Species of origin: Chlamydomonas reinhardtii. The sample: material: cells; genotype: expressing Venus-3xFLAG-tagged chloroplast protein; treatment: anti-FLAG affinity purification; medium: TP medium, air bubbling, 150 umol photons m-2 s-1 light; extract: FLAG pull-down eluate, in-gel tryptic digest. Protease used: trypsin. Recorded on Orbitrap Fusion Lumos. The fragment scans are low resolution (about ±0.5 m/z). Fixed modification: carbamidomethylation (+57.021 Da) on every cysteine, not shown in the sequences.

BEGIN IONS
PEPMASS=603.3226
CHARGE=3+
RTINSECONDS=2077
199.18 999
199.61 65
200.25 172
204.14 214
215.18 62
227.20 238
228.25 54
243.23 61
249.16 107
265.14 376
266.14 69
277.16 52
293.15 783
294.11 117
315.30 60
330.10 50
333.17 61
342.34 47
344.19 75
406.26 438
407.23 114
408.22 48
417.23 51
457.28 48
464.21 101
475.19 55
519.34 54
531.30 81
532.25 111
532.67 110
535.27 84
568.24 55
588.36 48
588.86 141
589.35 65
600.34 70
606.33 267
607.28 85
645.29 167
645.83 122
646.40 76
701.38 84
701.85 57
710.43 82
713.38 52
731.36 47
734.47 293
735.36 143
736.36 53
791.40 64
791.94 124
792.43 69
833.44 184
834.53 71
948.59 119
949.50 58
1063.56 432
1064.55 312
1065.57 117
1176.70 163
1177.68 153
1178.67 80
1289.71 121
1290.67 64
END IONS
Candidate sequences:
* IIYELIDDVKAAMEGK [0.99]
Formula: C81H134N18O26S | Monoisotopic mass: 1806.9437 Da | Precursor mass error: +1.2 ppm | Backbone bonds with an ion: 12 of 15 | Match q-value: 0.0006 | Taxon: Chlamydomonas reinhardtii | Measured neutral mass: 1806.946 Da
Fragment ions: 204.14 is y2, 333.17 is y3, 464.21 is y4, 535.27 is y5, 606.33 is y6, 734.47 is y7, 833.44 is y8, 417.23 is y8(2+), 948.59 is y9, 1063.56 is y10, 532.25 is y10(2+), 1176.70 is y11, 588.86 is y11(2+), 1289.71 is y12, 645.29 is y12(2+), 791.40 is y14(2+), 227.20 is b2, 519.34 is b4, 315.30 is y3-H2O, 588.36 is y6-H2O, 199.18 is a2, 607.28 is y6 iso1, 735.36 is y7 iso1, 834.53 is y8 iso1, 949.50 is y9 iso1, 1064.55 is y10 iso1, 1177.68 is y11 iso1, 1290.67 is y12 iso1